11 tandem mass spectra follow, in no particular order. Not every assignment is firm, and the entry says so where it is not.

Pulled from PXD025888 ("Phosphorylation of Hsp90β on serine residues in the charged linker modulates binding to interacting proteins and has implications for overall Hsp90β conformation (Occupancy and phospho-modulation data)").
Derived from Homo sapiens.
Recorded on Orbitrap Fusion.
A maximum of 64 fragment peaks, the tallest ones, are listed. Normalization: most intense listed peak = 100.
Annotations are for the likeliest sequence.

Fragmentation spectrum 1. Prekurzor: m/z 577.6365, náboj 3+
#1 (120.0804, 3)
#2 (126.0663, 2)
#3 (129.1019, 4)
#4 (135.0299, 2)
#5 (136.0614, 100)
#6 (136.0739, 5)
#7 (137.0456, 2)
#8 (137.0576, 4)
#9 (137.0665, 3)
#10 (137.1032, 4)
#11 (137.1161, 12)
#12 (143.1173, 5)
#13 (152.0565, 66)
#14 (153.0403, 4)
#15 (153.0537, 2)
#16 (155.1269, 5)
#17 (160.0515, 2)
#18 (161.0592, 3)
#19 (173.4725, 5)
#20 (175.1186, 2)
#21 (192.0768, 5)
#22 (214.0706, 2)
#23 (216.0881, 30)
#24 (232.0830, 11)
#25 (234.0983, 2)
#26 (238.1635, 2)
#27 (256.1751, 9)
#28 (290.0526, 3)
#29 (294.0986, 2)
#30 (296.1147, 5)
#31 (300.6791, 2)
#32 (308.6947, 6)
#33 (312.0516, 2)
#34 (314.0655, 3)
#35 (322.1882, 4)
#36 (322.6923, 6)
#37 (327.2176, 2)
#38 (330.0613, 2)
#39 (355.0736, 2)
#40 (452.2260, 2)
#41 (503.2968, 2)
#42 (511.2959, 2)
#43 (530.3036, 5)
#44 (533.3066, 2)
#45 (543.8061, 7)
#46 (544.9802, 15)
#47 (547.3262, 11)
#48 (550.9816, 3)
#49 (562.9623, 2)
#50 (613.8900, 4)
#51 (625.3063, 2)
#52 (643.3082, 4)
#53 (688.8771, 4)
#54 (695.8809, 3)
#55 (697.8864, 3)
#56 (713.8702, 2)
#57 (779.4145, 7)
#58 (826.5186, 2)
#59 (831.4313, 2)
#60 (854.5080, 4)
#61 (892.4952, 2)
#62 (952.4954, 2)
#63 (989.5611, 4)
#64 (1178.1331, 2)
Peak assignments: 120.0804 is y2-NH3^2, 137.1161 is y1-H2O, 155.1269 is y1, 238.1635 is y2-H2O, 256.1751 is y2, 322.6923 is b6-H3PO4^2, 543.8061 is y9^2, 544.9802 is prec-H3PO4^3, 547.3262 is b5-H3PO4, 625.3063 is y5-H2O, 643.3082 is y5, 779.4145 is y6, 854.5080 is b8-H3PO4, 892.4952 is y7, 952.4954 is b8, 989.5611 is y8
Matches:
  TPR[Label:13C(6)15N(4)]IS[Phospho]PPIK[Label:13C(6)15N(2)]EEETK[Label:13C(6)15N(2)]	0.85
  T[Phospho]PR[Label:13C(6)15N(4)]ISPPIK[Label:13C(6)15N(2)]EEETK[Label:13C(6)15N(2)]	0.15
The site of the modification is ambiguous.

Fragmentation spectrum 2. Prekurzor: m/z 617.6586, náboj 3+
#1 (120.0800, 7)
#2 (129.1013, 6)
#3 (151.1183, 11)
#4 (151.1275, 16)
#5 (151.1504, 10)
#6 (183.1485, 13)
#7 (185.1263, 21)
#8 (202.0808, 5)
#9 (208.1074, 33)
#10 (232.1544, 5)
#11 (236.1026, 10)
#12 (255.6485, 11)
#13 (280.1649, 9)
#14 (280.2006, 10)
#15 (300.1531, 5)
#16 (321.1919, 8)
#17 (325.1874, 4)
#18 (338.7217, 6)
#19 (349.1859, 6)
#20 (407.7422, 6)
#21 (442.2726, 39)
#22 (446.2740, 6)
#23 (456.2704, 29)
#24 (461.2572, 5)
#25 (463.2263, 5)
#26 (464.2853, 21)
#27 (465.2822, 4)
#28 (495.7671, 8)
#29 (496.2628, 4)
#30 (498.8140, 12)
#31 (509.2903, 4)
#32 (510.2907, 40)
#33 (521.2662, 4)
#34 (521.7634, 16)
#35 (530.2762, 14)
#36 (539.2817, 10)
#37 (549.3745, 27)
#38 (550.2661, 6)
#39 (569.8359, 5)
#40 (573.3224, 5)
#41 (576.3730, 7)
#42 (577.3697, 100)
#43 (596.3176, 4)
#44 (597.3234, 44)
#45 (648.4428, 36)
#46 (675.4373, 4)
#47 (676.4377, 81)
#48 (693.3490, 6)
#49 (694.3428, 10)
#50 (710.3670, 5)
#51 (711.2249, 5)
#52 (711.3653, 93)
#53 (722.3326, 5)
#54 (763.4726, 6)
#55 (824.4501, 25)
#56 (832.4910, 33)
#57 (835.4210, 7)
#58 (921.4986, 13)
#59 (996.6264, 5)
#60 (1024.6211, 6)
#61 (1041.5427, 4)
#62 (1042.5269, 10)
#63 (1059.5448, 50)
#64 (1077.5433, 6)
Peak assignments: 185.1263 is y1, 202.0808 is internal-NS, 255.6485 is y4^2, 280.2006 is b2, 300.1531 is y2, 325.1874 is internal-PLN, 338.7217 is b6^2, 446.2740 is b4-H2O, 461.2572 is y8^2, 464.2853 is b4, 465.2822 is b4 isotope, 495.7671 is y9-H3PO4^2, 496.2628 is y9-H3PO4^2 isotope, 510.2907 is y4, 539.2817 is y10-H3PO4^2, 549.3745 is a5, 577.3697 is b5, 597.3234 is y5, 648.4428 is a6, 676.4377 is b6, 693.3490 is y6-H2O, 694.3428 is y12^2, 711.3653 is y6, 763.4726 is b7, 824.4501 is y7, 832.4910 is b8-H3PO4, 921.4986 is y8
Matches:
  R[Label:13C(6)15N(4)]IPSIVSS[Phospho]PLNSPLDR[Label:13C(6)15N(4)]	0.98

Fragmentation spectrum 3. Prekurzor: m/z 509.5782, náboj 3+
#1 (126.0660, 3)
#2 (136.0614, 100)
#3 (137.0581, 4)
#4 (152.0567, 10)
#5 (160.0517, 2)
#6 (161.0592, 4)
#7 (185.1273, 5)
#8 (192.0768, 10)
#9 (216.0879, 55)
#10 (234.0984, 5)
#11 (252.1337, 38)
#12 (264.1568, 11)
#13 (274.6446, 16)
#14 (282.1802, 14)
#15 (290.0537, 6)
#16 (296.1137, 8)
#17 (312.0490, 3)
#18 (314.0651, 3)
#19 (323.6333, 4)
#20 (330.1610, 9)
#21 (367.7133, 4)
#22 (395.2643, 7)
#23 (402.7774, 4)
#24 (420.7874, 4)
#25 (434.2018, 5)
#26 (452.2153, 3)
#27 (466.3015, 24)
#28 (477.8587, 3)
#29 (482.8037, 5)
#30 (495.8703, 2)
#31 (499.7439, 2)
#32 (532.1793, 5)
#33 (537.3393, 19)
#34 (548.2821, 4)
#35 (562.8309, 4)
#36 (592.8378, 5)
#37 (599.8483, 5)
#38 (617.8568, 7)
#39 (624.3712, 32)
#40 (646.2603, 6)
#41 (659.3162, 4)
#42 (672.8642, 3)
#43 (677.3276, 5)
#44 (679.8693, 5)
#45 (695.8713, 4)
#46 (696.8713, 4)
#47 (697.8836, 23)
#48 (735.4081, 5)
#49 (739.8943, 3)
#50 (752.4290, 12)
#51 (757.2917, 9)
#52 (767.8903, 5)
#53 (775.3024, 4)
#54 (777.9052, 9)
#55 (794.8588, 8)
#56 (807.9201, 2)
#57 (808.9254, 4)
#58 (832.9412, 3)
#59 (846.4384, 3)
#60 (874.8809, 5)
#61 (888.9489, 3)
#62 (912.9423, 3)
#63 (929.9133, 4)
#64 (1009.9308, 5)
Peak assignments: 185.1273 is y1, 282.1802 is y2, 367.7133 is y7-H2O^2, 395.2643 is y3, 452.2153 is b4-H3PO4, 466.3015 is y4, 532.1793 is b4-H2O, 537.3393 is y5, 624.3712 is y6, 677.3276 is b6-H3PO4, 735.4081 is y7-NH3, 752.4290 is y7, 757.2917 is b6-H2O, 775.3024 is b6
Matches:
  ESR[Label:13C(6)15N(4)]S[Phospho]PQQSAALPR[Label:13C(6)15N(4)]	0.80
  ES[Phospho]R[Label:13C(6)15N(4)]SPQQSAALPR[Label:13C(6)15N(4)]	0.20
The site of the modification is ambiguous.

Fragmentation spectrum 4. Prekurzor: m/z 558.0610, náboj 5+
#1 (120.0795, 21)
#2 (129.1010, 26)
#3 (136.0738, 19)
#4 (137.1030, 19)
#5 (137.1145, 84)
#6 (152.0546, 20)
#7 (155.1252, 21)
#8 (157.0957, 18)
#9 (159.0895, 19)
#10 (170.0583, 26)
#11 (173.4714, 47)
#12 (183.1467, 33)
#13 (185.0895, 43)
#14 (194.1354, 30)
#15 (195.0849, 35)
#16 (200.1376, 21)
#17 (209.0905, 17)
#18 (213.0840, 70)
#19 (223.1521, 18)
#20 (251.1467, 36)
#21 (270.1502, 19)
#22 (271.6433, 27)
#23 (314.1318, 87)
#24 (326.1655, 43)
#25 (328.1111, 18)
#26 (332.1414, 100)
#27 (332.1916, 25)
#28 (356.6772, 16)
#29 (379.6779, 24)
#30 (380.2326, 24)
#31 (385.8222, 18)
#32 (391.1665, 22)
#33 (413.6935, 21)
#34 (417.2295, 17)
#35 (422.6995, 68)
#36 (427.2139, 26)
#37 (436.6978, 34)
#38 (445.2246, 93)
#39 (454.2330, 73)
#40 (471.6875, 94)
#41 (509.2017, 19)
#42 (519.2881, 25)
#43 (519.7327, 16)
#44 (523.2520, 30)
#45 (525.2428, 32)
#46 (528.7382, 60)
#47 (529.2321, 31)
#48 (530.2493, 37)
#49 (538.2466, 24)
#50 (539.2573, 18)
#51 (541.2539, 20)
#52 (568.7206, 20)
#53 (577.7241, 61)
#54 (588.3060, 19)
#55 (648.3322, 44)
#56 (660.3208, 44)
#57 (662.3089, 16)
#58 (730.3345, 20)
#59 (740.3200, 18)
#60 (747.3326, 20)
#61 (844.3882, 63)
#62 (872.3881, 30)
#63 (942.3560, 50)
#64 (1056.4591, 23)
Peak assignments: 137.1145 is y1-H2O, 155.1252 is y1, 157.0957 is internal-PS-CO, 185.0895 is internal-PS, 194.1354 is internal-GK[Label:13C(6)15N(2)], 195.0849 is b2, 213.0840 is internal-DP, 223.1521 is internal-HL-CO, 251.1467 is internal-HL, 270.1502 is y2, 271.6433 is b5^2, 314.1318 is b3-H2O, 326.1655 is internal-PLD, 328.1111 is internal-DPD, 332.1414 is b3, 379.6779 is b7^2, 417.2295 is a4, 422.6995 is y8-H3PO4^2, 427.2139 is b4-H2O, 436.6978 is b8^2, 445.2246 is b4, 454.2330 is y4, 471.6875 is y8^2, 523.2520 is y5-H3PO4, 528.7382 is y10-H3PO4^2, 529.2321 is y10-H3PO4^2 isotope, 538.2466 is internal-PLDPD, 539.2573 is internal-PLDPD isotope, 541.2539 is internal-PSENL, 568.7206 is y10-H2O^2, 577.7241 is y10^2, 844.3882 is y8-H3PO4, 872.3881 is b8, 1056.4591 is y10-H3PO4
Matches:
  GHHLPSENLGK[Label:13C(6)15N(2)]EPLDPDPSHS[Phospho]PSDK[Label:13C(6)15N(2)]	0.90
  GHHLPSENLGK[Label:13C(6)15N(2)]EPLDPDPS[Phospho]HSPSDK[Label:13C(6)15N(2)]	0.05
The site of the modification is ambiguous.

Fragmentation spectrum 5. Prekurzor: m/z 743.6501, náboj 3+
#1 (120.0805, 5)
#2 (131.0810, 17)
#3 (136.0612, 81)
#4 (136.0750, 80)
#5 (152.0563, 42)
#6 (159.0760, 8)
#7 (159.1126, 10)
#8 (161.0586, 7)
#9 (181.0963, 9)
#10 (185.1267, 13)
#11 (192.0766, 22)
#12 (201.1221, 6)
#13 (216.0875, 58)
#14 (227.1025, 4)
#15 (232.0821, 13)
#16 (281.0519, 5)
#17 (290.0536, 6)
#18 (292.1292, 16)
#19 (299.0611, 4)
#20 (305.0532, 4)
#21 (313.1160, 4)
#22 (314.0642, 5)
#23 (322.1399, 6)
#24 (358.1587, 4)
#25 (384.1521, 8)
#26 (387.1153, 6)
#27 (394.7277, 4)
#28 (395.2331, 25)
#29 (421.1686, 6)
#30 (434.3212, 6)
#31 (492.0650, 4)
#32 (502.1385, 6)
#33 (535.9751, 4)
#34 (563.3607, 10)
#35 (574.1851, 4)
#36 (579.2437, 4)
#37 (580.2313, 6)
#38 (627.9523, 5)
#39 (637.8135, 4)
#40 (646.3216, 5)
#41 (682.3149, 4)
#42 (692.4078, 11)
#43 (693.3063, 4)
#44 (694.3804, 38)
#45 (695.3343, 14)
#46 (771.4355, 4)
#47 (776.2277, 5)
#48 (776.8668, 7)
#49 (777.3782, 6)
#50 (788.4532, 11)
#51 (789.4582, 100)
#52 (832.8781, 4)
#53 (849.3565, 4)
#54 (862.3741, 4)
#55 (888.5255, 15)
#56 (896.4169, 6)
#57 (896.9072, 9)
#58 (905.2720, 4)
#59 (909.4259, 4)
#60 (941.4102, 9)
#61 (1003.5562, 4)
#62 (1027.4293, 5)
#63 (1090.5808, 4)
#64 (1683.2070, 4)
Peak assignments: 131.0810 is a2, 136.0750 is imm Y, 159.0760 is b2, 185.1267 is y1, 227.1025 is internal-PE, 292.1292 is internal-YQ, 322.1399 is b3, 395.2331 is y6^2, 421.1686 is internal-YQE, 434.3212 is y3, 563.3607 is y4, 579.2437 is b5, 637.8135 is y11-H3PO4^2, 692.4078 is y5, 695.3343 is y12-H3PO4^2, 771.4355 is y6-H2O, 776.8668 is y13-H3PO4^2, 777.3782 is y13-H3PO4^2 isotope, 789.4582 is y6, 888.5255 is y7, 1003.5562 is y8, 1027.4293 is y16-NH3^2, 1090.5808 is y9
Matches:
  SAYQEYDS[Phospho]DSDVPEELK[Label:13C(6)15N(2)]R[Label:13C(6)15N(4)]	0.95

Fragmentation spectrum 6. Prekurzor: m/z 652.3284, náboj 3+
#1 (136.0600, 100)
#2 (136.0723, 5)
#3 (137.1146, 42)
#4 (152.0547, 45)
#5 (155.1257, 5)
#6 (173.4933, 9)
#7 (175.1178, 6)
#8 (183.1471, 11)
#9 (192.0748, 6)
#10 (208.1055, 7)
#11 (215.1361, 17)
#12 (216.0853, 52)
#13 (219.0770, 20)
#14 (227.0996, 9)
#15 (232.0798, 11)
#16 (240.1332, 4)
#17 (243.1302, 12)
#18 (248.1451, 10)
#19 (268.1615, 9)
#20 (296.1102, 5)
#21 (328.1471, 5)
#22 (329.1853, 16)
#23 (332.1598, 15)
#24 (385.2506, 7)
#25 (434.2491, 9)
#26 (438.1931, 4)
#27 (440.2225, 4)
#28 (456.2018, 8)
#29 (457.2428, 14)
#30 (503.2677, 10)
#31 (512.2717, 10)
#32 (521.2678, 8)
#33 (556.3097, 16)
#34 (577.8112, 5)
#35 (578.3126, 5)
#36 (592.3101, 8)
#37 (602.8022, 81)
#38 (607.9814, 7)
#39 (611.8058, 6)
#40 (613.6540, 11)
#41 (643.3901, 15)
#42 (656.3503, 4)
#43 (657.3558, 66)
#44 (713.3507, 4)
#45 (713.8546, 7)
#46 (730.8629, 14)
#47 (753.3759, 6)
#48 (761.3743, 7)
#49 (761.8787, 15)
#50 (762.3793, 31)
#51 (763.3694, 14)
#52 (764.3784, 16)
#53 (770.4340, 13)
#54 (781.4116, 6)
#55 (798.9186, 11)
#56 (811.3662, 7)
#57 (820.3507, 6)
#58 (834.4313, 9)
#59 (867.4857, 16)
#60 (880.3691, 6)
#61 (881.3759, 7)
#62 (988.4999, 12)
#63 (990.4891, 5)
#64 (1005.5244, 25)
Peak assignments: 137.1146 is y1-H2O, 155.1257 is y1, 215.1361 is a2, 243.1302 is b2, 328.1471 is internal-PET, 329.1853 is y3, 434.2491 is y8^2, 456.2018 is internal-PETQ, 457.2428 is y4, 512.2717 is y10-H3PO4^2, 556.3097 is y5, 657.3558 is y6, 770.4340 is y7, 834.4313 is b7, 867.4857 is y8, 990.4891 is b9-H3PO4
Matches:
  LEK[Label:13C(6)15N(2)]PETQSS[Phospho]PITVQSSK[Label:13C(6)15N(2)]	0.70
  LEK[Label:13C(6)15N(2)]PETQS[Phospho]SPITVQSSK[Label:13C(6)15N(2)]	0.30
The site of the modification is ambiguous.

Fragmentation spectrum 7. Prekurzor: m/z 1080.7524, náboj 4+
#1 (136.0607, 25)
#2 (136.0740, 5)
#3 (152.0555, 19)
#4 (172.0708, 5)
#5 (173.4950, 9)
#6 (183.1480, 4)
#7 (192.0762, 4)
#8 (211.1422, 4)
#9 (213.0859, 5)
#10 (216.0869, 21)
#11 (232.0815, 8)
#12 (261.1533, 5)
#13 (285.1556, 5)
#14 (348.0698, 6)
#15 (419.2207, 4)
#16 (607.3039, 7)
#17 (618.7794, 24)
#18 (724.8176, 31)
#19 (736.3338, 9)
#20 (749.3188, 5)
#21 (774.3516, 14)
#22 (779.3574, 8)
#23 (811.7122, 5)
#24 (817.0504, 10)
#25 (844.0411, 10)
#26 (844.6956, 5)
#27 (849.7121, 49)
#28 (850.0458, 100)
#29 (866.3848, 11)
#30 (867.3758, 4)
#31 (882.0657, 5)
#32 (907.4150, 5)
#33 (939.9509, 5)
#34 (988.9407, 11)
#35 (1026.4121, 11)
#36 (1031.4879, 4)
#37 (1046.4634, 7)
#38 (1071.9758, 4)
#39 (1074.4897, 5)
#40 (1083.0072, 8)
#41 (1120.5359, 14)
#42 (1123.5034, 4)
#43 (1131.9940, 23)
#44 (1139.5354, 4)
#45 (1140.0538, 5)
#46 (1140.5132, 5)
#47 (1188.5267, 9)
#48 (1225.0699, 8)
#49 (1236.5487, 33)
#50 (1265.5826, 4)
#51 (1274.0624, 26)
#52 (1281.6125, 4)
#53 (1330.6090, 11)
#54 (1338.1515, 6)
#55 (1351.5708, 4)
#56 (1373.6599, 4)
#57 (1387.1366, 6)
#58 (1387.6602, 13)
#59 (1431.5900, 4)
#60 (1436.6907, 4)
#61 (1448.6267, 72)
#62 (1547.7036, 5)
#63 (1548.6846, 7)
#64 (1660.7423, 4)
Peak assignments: nothing assigned
Matches: no confident match

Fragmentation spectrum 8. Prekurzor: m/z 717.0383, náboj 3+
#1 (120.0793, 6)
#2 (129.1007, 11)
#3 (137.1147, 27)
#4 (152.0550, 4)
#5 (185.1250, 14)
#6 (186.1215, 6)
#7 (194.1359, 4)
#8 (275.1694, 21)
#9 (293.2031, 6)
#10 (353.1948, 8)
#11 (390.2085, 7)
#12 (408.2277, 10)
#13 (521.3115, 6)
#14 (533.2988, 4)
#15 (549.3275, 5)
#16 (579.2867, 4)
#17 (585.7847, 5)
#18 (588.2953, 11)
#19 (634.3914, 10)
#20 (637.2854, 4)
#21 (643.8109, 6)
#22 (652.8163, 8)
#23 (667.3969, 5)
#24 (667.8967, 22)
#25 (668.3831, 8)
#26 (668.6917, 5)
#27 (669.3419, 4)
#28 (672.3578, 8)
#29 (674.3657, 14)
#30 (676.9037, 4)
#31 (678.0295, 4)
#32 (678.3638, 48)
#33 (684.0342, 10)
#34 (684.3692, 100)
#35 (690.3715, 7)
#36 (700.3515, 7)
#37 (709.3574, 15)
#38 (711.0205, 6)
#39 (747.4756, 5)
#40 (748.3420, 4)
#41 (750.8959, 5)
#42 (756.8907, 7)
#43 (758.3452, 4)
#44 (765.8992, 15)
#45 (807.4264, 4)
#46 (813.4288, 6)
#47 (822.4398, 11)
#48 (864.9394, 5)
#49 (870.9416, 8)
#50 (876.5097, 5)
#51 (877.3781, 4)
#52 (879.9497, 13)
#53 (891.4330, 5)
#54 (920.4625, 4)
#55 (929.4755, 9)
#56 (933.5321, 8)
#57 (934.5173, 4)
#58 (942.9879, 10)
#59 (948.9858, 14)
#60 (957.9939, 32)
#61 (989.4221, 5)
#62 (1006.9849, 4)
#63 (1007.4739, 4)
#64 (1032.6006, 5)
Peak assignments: 185.1250 is y1, 194.1359 is b2, 275.1694 is y4^2, 293.2031 is b3, 353.1948 is y6-H3PO4^2, 408.2277 is b4, 521.3115 is b5, 549.3275 is y4, 588.2953 is y11-H3PO4^2, 634.3914 is b6, 637.2854 is y11^2, 652.8163 is y12-H3PO4^2, 684.3692 is prec-H3PO4^3, 709.3574 is y13-H3PO4^2, 711.0205 is prec-H2O^3, 747.4756 is b7, 758.3452 is y13^2, 765.8992 is y14-H3PO4^2, 822.4398 is y15-H3PO4^2, 876.5097 is b8, 879.9497 is y16-H3PO4^2, 891.4330 is y8-H3PO4, 929.4755 is y17-H3PO4^2, 933.5321 is b9, 957.9939 is y18-H3PO4^2, 989.4221 is y8, 1006.9849 is y18^2, 1007.4739 is y18^2 isotope, 1032.6006 is b10
Matches:
  K[Label:13C(6)15N(2)]GVDLLLEGVQGESS[Phospho]PTR[Label:13C(6)15N(4)]R[Label:13C(6)15N(4)]	0.90
  K[Label:13C(6)15N(2)]GVDLLLEGVQGES[Phospho]SPTR[Label:13C(6)15N(4)]R[Label:13C(6)15N(4)]	0.10
The site of the modification is ambiguous.

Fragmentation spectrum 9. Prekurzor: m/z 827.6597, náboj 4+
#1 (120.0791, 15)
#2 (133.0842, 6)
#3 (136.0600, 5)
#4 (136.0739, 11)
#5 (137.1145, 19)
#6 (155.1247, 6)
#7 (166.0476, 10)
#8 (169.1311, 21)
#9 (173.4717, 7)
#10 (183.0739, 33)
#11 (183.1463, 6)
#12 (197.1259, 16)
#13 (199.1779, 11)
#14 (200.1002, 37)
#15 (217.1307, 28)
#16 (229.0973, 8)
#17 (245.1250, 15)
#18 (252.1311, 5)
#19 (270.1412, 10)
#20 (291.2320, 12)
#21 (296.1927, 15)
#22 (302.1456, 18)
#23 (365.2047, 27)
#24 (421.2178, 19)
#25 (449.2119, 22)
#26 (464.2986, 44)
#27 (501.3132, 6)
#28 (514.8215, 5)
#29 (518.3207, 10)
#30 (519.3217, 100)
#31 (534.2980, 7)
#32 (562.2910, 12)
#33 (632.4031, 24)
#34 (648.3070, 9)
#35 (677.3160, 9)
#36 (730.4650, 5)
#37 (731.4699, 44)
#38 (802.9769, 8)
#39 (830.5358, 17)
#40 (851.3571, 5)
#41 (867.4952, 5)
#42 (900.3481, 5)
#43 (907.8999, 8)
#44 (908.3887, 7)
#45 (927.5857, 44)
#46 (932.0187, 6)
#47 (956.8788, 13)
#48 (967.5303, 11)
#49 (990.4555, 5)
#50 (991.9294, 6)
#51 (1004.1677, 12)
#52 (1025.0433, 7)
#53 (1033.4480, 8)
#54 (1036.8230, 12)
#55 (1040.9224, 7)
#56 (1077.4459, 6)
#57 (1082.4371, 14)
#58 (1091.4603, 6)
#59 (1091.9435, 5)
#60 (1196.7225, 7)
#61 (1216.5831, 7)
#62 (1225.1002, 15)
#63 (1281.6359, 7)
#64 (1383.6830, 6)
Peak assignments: 120.0791 is imm F, 137.1145 is y1-H2O, 155.1247 is y1, 169.1311 is internal-PV-CO, 183.0739 is b2-NH3, 197.1259 is internal-PV, 200.1002 is b2, 217.1307 is internal-PF-CO, 229.0973 is internal-PM, 245.1250 is internal-PF, 252.1311 is internal-PAT-H2O, 270.1412 is internal-PAT, 291.2320 is y2, 296.1927 is internal-PVV, 302.1456 is internal-PFG, 365.2047 is internal-PMK[Label:13C(6)15N(2)], 449.2119 is internal-PFGF, 464.2986 is y8^2, 501.3132 is y4-H2O, 514.8215 is y9^2, 519.3217 is y4, 562.2910 is internal-PFGFI, 632.4031 is y5, 648.3070 is b6, 677.3160 is internal-PFGFID, 731.4699 is y6, 802.9769 is y14^2, 830.5358 is y7, 867.4952 is y15^2, 927.5857 is y8, 932.0187 is y16^2, 967.5303 is y17^2, 1025.0433 is y18^2, 1036.8230 is y27^3, 1196.7225 is y11, 1216.5831 is y21^2, 1225.1002 is y22-H3PO4^2, 1281.6359 is y23-H3PO4^2, 1383.6830 is y25-H3PO4^2
Matches:
  AQPFGFIDS[Phospho]DTDAEEER[Label:13C(6)15N(4)]IPATPVVIPMK[Label:13C(6)15N(2)]K[Label:13C(6)15N(2)]	0.80
  AQPFGFIDSDT[Phospho]DAEEER[Label:13C(6)15N(4)]IPATPVVIPMK[Label:13C(6)15N(2)]K[Label:13C(6)15N(2)]	0.20
The site of the modification is ambiguous.

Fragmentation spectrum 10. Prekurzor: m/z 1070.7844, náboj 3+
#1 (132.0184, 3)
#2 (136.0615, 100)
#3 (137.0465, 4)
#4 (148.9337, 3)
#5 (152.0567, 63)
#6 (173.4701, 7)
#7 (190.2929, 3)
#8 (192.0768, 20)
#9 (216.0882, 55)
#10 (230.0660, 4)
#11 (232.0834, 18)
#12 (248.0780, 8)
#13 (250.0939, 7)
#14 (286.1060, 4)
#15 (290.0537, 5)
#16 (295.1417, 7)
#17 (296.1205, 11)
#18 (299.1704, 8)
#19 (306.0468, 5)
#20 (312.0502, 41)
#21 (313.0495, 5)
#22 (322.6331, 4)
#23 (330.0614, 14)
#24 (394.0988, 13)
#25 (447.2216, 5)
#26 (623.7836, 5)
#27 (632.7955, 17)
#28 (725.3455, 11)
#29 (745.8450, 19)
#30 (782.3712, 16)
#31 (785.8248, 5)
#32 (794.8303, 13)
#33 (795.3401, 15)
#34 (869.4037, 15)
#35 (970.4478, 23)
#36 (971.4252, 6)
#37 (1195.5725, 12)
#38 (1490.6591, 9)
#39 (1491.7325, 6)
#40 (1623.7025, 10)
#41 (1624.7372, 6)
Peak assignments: nothing assigned
Matches: not identified

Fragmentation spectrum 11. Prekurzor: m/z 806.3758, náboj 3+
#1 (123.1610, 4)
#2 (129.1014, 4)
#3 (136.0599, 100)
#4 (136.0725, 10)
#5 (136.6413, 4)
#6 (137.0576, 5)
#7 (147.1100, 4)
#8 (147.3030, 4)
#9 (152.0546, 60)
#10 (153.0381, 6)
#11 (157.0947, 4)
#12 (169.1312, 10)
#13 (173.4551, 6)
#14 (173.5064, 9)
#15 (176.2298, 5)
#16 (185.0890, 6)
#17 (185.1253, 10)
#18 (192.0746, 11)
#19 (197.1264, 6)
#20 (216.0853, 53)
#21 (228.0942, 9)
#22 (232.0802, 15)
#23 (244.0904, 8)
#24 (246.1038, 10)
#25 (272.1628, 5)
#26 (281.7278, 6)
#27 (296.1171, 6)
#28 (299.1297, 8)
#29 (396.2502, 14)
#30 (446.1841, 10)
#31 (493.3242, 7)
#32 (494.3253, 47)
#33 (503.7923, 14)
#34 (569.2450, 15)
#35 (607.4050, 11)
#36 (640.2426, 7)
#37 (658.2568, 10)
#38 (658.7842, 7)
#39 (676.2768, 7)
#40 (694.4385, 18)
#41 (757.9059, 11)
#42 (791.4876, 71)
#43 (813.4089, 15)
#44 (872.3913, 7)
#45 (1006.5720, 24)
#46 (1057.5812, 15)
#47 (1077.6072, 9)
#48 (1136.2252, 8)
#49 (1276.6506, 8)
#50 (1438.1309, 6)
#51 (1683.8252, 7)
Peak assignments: nothing assigned
Matches: unknown